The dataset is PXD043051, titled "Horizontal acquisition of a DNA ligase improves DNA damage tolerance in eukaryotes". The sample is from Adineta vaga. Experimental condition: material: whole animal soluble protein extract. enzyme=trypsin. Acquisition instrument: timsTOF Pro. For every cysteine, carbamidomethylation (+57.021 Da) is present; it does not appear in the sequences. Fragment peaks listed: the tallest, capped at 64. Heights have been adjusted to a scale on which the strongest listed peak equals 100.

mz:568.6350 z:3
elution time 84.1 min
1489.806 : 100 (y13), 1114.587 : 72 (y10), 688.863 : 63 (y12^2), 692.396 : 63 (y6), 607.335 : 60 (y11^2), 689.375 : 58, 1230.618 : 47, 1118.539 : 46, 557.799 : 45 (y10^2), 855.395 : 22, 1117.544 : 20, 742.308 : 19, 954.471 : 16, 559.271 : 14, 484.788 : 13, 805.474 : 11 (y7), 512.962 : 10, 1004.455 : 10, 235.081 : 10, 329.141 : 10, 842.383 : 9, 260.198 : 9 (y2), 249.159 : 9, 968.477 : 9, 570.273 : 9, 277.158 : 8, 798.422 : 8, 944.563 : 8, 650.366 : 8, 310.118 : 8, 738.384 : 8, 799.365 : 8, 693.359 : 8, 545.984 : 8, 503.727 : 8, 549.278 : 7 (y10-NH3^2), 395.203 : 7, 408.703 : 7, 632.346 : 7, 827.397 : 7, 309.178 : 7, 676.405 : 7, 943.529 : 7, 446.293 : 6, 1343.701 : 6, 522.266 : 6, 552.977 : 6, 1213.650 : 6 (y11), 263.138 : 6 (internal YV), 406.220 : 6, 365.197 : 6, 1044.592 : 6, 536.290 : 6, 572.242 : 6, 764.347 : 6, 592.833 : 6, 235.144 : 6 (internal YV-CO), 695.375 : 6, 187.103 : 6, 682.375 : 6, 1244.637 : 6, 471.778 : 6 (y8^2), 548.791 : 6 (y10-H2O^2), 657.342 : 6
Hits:
1) DVLYVGDHIFGDIIK (strong, 90%)
Modifications: none; Elemental formula: C80H122N18O23; Matched intensity: 45%; Backbone bonds with an ion: 8 of 14; Precursor neutral mass: 1702.883 Da; Residues whose order the peaks leave open: D1-V2, G6-D7, F10-I13, I14-K15